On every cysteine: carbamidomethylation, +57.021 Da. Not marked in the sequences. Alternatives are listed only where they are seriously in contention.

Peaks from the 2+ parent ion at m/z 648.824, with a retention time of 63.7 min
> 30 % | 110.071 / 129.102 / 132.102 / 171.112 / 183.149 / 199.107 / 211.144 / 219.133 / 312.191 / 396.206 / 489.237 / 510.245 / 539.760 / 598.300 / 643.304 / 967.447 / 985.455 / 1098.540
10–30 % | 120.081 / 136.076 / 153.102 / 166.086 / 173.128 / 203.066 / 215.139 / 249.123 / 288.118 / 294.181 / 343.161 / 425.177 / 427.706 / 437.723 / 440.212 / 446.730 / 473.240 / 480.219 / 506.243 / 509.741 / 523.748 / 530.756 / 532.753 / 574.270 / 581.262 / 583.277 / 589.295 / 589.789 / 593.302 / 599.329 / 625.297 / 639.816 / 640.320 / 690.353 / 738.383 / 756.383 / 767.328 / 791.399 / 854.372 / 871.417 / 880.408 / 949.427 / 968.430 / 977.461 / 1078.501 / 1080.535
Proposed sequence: TPINDLHTADSL (confidence 0.99)
PTMs: none; Calculated monoisotopic mass: 1295.6357 Da; Explained intensity: 74%; Backbone bonds with an ion: 10 of 11; Species: Homo sapiens; Neutral mass: 1295.633 Da; Order not fixed by the main ion series: A9-D10
Peak identities: immonium H at 110.071, y1 at 132.102, a2 at 171.112, internal PI-CO at 183.149, b2 at 199.107, internal DS at 203.066, internal PI at 211.144, y2 at 219.133, internal TAD at 288.118, b3-H2O at 294.181, b3 at 312.191, internal IND at 343.161, b7++ at 396.206, internal HTAD at 425.177, b8-H2O++ at 437.723, internal PIND at 440.212, b8++ at 446.730, b9-H2O++ at 473.240, internal NDLH at 480.219, y5 at 506.243, b10-H2O++ at 530.756, b10++ at 539.760, b11-H2O++ at 574.270, b11++ at 583.277, y11-H2O++ at 589.295, y11-NH3++ at 589.789, y11++ at 598.300, y6-H2O at 625.297, prec-H2O++ at 639.816, prec-H2O++ iso1 at 640.320, y6 at 643.304, internal PINDLH at 690.353, y7-H2O at 738.383, y7 at 756.383, b7 at 791.399, y8 at 871.417, y9-H2O at 967.447, y9-NH3 at 968.430, y9 at 985.455, y10-H2O at 1080.535, y10 at 1098.540

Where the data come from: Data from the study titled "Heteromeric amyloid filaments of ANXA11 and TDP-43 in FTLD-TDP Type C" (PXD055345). The sample derives from Homo sapiens. Experimental condition: material: prefrontal cortex, sarkosyl-insoluble filament extract; clinical group: FTLD-TDP type C; extract: sarkosyl-insoluble, chymotrypsin digest; fraction: 1. Peptides were generated by digestion with chymotrypsin. The spectra come from Q Exactive Plus, and fragmentation was by HCD.